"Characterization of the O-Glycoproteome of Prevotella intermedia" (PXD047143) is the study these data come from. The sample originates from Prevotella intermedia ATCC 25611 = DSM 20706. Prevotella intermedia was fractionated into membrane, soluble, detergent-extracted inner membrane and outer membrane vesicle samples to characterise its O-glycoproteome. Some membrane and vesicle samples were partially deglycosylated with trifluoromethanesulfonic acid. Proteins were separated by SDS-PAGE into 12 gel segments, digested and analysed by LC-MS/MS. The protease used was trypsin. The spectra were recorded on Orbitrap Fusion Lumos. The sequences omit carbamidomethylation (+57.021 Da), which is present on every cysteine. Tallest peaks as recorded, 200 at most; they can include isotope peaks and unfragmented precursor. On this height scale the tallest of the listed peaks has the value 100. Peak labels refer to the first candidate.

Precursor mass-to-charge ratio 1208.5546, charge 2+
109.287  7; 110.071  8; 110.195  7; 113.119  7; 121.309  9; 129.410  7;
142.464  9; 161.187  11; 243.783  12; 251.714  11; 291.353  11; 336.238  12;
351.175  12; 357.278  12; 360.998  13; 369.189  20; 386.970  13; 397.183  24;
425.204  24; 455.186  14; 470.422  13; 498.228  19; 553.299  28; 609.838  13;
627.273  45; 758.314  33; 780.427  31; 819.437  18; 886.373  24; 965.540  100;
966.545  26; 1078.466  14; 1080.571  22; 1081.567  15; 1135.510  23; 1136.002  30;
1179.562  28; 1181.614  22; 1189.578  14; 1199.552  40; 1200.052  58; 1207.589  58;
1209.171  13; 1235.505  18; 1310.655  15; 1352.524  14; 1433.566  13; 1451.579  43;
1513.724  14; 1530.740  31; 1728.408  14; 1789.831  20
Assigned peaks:
425.204  y3
553.299  y4
780.427  y7
965.540  y9
1080.571  y10
1181.614  y11
1310.655  y12
1530.740  y14
1789.831  y16
397.183  b4
498.228  b5
627.273  b6
758.314  b7
886.373  b8
1235.505  b11
1451.579  b13
1135.510  b21^2
1513.724  y14-17
1433.566  b13-18
369.189  a4
1199.552  parent-18^2
455.186  int. SHTE
110.071  immonium H
966.545  y9 13C
1081.567  y10 13C
1136.002  b21^2 13C
1200.052  parent-18^2 13C
Suggested sequence: ATSHTEMQGYETDGKGGIKYDK, secure
PTMs: none
Molecular formula: C102H158N28O38S
Theoretical neutral mass: 2415.1013 Da
Precursor error: -2.7 ppm
Organism: Prevotella intermedia
Order not shown by the fragments: A1-H4, G9-Y10, G14-K15, G16-I18, Y20-D21